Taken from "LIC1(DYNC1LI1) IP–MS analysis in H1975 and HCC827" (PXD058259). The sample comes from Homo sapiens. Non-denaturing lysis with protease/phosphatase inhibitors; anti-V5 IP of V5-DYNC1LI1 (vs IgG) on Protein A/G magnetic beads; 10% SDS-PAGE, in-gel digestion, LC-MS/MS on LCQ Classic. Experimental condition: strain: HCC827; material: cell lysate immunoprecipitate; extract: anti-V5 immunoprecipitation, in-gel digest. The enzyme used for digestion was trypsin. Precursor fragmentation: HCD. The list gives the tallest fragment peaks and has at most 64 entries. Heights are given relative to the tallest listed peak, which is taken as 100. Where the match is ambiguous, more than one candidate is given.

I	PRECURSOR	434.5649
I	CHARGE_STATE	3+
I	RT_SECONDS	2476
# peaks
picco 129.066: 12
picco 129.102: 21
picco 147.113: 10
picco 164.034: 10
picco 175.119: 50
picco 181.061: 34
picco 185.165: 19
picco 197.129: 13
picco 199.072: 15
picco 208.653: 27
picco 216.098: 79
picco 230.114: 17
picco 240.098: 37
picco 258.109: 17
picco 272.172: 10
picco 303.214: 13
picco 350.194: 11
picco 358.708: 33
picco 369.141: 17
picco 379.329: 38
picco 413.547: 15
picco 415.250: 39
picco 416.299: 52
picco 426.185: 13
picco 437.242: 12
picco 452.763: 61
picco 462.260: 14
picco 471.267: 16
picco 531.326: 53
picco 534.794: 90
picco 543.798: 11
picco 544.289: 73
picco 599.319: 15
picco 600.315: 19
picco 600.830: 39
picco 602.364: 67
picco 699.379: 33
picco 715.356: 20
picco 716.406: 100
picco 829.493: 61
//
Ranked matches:
1) SQQEINADIKR, probability 0.99
Precursor mass error: -0.5 ppm; Share of listed intensity explained: 64%; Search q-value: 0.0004; Source protein: Cancer/testis antigen family 45 member A2 (CT45A2, Q5DJT8); Position in protein: 118-128; Species: Homo sapiens; Observed mass: 1300.673 Da; Order taken from the database: S1-Q2, Q3-E4
Labelled peaks: 175.119 = y1+; 199.072 = b2-NH3+; 208.653 = y3++; 216.098 = b2+; 230.114 = int. QE-CO; 240.098 = int. QE-H2O; 258.109 = int. QE; 303.214 = y2+; 350.194 = y6-NH3++; 358.708 = y6++; 415.250 = y7++; 416.299 = y3+; 531.326 = y4+; 534.794 = y9-H2O++; 543.798 = y9++; 599.319 = y10-NH3++; 602.364 = y5+; 699.379 = y6-NH3+; 716.406 = y6+; 829.493 = y7+